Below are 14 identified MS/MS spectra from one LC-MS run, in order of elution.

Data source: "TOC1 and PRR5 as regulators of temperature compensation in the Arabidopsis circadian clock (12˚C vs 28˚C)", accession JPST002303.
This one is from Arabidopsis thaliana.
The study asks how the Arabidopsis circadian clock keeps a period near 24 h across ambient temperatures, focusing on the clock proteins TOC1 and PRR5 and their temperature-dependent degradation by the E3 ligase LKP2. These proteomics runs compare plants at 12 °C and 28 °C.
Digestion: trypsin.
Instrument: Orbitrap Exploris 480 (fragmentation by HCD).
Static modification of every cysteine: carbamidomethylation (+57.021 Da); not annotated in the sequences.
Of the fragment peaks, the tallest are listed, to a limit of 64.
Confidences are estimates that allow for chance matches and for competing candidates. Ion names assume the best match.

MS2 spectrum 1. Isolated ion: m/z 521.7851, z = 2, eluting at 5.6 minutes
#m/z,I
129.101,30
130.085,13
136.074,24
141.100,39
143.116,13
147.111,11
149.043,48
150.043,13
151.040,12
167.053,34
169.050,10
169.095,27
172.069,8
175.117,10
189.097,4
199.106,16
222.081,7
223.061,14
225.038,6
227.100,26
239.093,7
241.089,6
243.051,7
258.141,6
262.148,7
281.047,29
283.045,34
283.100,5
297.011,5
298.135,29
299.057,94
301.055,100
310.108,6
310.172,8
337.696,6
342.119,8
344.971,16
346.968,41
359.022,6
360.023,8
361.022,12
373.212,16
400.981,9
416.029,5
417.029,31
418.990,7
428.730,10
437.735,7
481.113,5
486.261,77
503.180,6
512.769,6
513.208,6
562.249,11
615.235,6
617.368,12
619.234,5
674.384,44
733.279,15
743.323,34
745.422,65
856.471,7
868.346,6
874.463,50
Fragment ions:
a2	141.100
b2	169.095
GGG internal	172.069
y1	175.117
y2	262.148
b3	298.135
y7^2	337.696
y8^2	373.212
y9-H2O^2	428.730
y9^2	437.735
y10^2	486.261
precursor-H2O^2	512.769
y6	617.368
y7	674.384
y8	745.422
y9	874.463
Proposed peptide: APEAGGGKLSR
Confidence: 99%
Mods: none | Chemical formula: C43H75N15O15 | Precursor mass error: -1.0 ppm | Explained intensity: 33% | Residues whose order the peaks leave open: G6-L9

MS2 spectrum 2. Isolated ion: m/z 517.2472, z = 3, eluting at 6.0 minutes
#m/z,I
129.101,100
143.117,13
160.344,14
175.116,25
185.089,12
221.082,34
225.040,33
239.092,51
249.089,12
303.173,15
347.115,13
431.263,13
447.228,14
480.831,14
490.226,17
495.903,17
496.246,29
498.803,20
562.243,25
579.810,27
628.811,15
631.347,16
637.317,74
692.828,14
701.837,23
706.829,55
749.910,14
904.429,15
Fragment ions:
y1	175.116
a2	249.089
y2	303.173
y3	431.263
y9^2	579.810
y10-NH3^2	628.811
y5	631.347
y10^2	637.317
y11-H2O^2	692.828
y11^2	701.837
Proposed peptide: M[Oxidation]EDERIEAEKQR
Confidence: 99%
Mods: oxidation on M1 | Chemical formula: C61H104N20O25S | Precursor mass error: -0.3 ppm | Explained intensity: 32% | Residues whose order the peaks leave open: E4-E7, A8-E9

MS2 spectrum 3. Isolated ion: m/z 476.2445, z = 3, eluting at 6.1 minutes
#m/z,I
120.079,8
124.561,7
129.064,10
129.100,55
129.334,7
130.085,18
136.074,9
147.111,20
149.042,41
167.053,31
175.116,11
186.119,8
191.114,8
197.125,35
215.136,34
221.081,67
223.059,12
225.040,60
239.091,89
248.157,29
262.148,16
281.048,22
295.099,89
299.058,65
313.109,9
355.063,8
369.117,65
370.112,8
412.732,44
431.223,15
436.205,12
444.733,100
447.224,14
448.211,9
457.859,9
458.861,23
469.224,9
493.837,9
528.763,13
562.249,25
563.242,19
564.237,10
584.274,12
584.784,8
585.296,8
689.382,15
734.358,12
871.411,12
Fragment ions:
y1-H2O	129.100
y1-NH3	130.085
y1	147.111
a2	215.136
y2	248.157
y7^2	436.205
y9^2	528.763
y10-NH3^2	584.274
y7	871.411
Proposed peptide: EIQGKHDEIETK
Confidence: 90%
Mods: none | Chemical formula: C60H99N17O23 | Precursor mass error: +1.2 ppm | Explained intensity: 17% | Residues whose order the peaks leave open: E1-Q3, G4-K5, H6-E10

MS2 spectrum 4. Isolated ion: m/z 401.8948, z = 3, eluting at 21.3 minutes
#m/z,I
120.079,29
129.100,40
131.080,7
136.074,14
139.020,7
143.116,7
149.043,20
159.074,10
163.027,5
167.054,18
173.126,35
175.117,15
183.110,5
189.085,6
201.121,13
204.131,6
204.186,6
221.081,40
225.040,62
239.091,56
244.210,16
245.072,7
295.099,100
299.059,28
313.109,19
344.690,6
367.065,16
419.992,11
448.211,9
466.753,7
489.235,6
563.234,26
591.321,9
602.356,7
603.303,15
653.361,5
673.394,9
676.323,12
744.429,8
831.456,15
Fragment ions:
a2	173.126
y1	175.117
b2-H2O	183.110
b2	201.121
y9^2	466.753
y5	602.356
y6	673.394
y7	744.429
y8	831.456
Proposed peptide: ISATSAAEVAKR
Confidence: 99%
Mods: none | Chemical formula: C50H90N16O18 | Precursor mass error: +0.6 ppm | Explained intensity: 16% | Residues whose order the peaks leave open: I1-S2, E8-K11

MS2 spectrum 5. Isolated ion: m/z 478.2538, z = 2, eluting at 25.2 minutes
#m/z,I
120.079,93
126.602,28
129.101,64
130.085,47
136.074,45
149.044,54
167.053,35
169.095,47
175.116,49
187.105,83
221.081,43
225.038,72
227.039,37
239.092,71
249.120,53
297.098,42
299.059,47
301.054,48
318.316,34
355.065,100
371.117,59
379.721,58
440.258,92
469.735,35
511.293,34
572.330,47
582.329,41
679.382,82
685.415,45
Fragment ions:
immonium F	120.079
y1	175.116
a2	249.120
y4	440.258
precursor-NH3^2	469.735
y5	511.293
y6	582.329
y7	679.382
Proposed peptide: FEPAAPPAR
Confidence: 99%
Mods: none | Chemical formula: C44H66N12O12 | Precursor mass error: +0.8 ppm | Explained intensity: 30% | Residues whose order the peaks leave open: F1-E2, P6-A8

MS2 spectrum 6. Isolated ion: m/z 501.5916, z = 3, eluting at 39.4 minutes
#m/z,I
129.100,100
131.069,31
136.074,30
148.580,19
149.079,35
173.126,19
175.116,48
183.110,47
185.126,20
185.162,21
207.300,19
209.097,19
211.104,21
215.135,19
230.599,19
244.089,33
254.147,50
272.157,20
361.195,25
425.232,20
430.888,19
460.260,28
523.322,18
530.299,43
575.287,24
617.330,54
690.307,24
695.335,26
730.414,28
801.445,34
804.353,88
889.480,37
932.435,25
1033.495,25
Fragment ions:
y1	175.116
b2-NH3	211.104
y2	361.195
y3	460.260
y4	575.287
y5	690.307
y11^2	695.335
y6	804.353
y7	932.435
y8	1033.495
Proposed peptide: LNELTKNDDVWR
Confidence: 99%
Mods: none | Chemical formula: C65H103N19O22 | Precursor mass error: +0.3 ppm | Explained intensity: 31% | Residues whose order the peaks leave open: N2-L4

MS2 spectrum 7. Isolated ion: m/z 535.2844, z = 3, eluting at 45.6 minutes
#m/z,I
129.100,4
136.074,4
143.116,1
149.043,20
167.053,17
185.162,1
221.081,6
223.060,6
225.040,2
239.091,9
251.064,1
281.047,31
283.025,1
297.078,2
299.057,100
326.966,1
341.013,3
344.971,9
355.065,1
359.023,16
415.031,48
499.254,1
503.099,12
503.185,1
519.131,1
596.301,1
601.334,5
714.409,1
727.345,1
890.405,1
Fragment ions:
immonium Y	136.074
b4	499.254
y5	601.334
b6	727.345
b7	890.405
Proposed peptide: LRNDPMYLGLQQR
Confidence: 90%
Mods: none | Chemical formula: C69H114N22O20S | Precursor mass error: +0.8 ppm | Explained intensity: 4% | Residues whose order the peaks leave open: L1-D4, P5-M6, G9-R13

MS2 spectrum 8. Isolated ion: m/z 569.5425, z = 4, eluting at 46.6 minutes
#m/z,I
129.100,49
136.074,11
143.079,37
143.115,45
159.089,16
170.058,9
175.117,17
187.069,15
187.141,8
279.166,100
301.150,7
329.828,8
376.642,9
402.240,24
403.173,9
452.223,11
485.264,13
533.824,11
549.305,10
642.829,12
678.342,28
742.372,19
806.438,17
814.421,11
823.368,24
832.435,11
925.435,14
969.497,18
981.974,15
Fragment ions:
immonium Y	136.074
b2	143.079
y1	175.117
y7^2	485.264
y4	549.305
y5	678.342
y12^2	742.372
y6	806.438
y15^2	925.435
y7	969.497
y16^2	981.974
Proposed peptide: AAGILDNHAEGEKYKENFLR
Confidence: 90%
Mods: none | Chemical formula: C100H155N29O32 | Precursor mass error: +0.7 ppm | Explained intensity: 35% | Residues whose order the peaks leave open: G3-I4, D6-H8, A9-K13, N17-L19

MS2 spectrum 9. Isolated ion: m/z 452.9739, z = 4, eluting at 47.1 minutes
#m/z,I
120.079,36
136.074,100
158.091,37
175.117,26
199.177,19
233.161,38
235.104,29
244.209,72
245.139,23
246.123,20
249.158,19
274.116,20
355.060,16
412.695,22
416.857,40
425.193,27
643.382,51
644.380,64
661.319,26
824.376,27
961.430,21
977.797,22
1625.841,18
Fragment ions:
immonium Y	136.074
a2	158.091
y1	175.117
y4^2	245.139
y7^2	412.695
y6	661.319
y7	824.376
y8	961.430
Proposed peptide: NAYICLIHYGDGEKR
Confidence: 90%
Mods: only the fixed ones | Chemical formula: C79H121N23O24S | Precursor mass error: -0.6 ppm | Explained intensity: 36% | Residues whose order the peaks leave open: N1-I7, G10-D11, G12-K14

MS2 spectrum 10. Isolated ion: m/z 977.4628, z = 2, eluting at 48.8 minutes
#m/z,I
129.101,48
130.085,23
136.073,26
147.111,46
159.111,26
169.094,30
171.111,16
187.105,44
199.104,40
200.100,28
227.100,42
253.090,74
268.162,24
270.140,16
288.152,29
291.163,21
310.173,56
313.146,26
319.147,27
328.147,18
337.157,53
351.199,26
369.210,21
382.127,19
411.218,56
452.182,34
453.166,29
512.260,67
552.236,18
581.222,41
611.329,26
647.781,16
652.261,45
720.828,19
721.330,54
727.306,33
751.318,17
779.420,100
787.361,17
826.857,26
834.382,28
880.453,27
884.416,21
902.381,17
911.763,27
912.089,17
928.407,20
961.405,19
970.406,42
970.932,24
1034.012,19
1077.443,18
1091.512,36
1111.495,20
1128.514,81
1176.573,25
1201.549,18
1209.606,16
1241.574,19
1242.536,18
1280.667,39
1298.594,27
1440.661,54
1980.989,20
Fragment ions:
y1-H2O	129.101
y1-NH3	130.085
immonium Y	136.073
y1	147.111
a2	159.111
b2-H2O	169.094
b2	187.105
b3-H2O	270.140
b3	288.152
y3	291.163
PTN internal	313.146
TPE internal	328.147
y14^2	720.828
y8	721.330
y11-NH3	1111.495
y11	1128.514
y14	1440.661
Proposed peptide: SVTPEPTNPFYASSGQSGK
Confidence: 90%
Mods: none | Chemical formula: C85H128N22O31 | Precursor mass error: -0.3 ppm | Explained intensity: 29% | Residues whose order the peaks leave open: S1-V2, P4-E5, P6-N8, P9-Y11, A12-Q16, S17-G18

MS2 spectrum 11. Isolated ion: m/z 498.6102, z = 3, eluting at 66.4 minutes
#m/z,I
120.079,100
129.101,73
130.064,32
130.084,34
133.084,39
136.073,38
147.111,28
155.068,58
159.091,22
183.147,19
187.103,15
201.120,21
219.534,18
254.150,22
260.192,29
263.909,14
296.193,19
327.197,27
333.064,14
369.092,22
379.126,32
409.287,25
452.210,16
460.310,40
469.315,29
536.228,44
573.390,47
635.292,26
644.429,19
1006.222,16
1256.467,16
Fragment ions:
y1-H2O	129.101
y1-NH3	130.084
immonium Y	136.073
y1	147.111
y2	260.192
b8-H2O^2	452.210
y4	460.310
b4	536.228
y5	573.390
b5	635.292
y6	644.429
Proposed peptide: KEYDVNTAISLLK
Confidence: 99%
Mods: none | Chemical formula: C67H112N16O22 | Precursor mass error: -3.3 ppm | Explained intensity: 41% | Residues whose order the peaks leave open: K1-D4, N6-T7, S10-L11

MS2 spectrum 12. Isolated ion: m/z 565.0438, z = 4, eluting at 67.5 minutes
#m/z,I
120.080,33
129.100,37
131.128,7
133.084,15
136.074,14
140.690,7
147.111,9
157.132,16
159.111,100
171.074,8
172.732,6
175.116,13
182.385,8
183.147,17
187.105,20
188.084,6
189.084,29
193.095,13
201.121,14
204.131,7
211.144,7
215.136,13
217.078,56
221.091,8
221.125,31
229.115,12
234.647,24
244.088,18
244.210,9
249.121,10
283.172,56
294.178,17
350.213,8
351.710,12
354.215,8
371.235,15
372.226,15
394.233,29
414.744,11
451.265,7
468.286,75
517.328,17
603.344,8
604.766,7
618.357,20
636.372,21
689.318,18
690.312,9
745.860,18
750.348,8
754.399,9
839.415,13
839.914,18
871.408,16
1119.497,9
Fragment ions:
immonium F	120.080
y1	175.116
y4^2	234.647
b3-H2O	244.088
y5^2	283.172
PPV internal	294.178
y3	371.235
y4-NH3	451.265
y4	468.286
y6	636.372
b12^2	689.318
b13^2	745.860
Proposed peptide: SSSPEKEKFEIDLMAPPPVR
Confidence: 90%
Mods: none | Chemical formula: C100H161N25O32S | Precursor mass error: +0.0 ppm | Explained intensity: 31% | Residues whose order the peaks leave open: S1-D12, P18-V19

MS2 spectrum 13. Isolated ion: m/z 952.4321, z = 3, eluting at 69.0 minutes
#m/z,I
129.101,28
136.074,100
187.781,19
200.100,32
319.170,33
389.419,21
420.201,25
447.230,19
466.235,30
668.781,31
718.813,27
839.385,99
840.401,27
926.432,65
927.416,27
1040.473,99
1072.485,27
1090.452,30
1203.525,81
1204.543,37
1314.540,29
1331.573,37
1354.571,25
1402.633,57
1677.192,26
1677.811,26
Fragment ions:
immonium Y	136.074
AQ internal	200.100
y3	319.170
y7^2	420.201
y4	466.235
b14-H2O^2	668.781
b15-NH3^2	718.813
y7	839.385
y8	926.432
y9	1040.473
b12	1090.452
y10	1203.525
y11-NH3	1314.540
y11	1331.573
b14	1354.571
y12	1402.633
Proposed peptide: SKEDGGVGSDSAYTVAQYNSPFEFSGR
Confidence: 90%
Mods: none | Chemical formula: C123H179N33O46 | Precursor mass error: +2.2 ppm | Explained intensity: 76% | Residues whose order the peaks leave open: S1-A12, Y13-T14, P21-E23, S25-R27

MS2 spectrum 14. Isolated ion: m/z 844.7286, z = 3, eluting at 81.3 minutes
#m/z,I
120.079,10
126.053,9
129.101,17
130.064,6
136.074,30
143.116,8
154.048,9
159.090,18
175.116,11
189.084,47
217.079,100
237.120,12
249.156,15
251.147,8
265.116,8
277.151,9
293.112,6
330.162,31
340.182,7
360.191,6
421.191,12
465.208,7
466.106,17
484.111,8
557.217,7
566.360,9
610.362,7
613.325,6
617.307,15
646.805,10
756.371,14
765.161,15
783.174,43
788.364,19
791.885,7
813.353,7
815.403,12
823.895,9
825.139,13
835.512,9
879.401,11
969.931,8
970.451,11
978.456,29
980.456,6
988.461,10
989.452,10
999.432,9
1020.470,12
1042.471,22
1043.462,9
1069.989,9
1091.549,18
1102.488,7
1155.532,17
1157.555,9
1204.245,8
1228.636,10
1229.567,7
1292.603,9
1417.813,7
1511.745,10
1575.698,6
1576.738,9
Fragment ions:
immonium Y	136.074
immonium W	159.090
y1	175.116
a2	189.084
b2	217.079
b3	330.162
PWH internal	421.191
YTYE internal	557.217
y10^2	646.805
y12-CH4SO^2	756.371
y12^2	788.364
y13-CH4SO^2	791.885
y7-CH4SO	815.403
y13^2	823.895
y7	879.401
y15^2	969.931
y16-CH4SO^2	988.461
y16^2	1020.470
y8	1042.471
y9-CH4SO	1091.549
y9	1155.532
y10	1292.603
Proposed peptide: SEIYTYEAPWHIYAM[Oxidation]NWSVR
Confidence: 90%
Mods: oxidation on M15 | Chemical formula: C118H162N28O33S | Precursor mass error: +2.4 ppm | Explained intensity: 50% | Residues whose order the peaks leave open: S1-E2, Y6-E7, P9-W10, A14-V19